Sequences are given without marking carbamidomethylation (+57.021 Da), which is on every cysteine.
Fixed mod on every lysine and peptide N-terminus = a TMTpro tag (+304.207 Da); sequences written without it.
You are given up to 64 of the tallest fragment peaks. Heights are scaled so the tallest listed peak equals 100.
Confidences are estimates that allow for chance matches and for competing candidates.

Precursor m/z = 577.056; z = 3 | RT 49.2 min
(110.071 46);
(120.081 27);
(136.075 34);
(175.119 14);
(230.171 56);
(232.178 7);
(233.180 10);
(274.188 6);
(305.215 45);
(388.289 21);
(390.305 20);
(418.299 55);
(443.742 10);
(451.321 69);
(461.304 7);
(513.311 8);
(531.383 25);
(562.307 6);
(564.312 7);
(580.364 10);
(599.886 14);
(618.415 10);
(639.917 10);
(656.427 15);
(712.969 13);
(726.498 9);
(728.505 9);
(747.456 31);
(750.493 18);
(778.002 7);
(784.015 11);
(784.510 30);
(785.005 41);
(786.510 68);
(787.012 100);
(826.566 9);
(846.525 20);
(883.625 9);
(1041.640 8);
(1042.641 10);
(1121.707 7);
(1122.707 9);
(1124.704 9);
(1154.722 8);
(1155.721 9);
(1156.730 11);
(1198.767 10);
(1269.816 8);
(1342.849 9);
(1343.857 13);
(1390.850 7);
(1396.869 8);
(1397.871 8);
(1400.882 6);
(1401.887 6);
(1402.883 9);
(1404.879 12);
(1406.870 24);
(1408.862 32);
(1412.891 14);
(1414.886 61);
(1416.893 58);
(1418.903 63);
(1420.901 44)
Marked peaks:
451.321	y1
418.299	b1
305.215	cleaved tag
747.456	b4
531.383	b2
846.525	b5
390.305	a1
656.427	y6^2
599.886	y5^2
1198.767	y5
639.917	b6^2
618.415	b3
883.625	y2
ID: LLSEVKK
Assignment confidence: very likely
Calculated monoisotopic mass: 1728.1331 Da
Intensity explained: 24%
Cleavages seen: 6 of 6

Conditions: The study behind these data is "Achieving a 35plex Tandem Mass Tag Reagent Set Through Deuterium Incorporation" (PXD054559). The sample under study is from Homo sapiens. Sample conditions: material: cells. Proteins were cut into peptides with trypsin. Ions fragmented via HCD.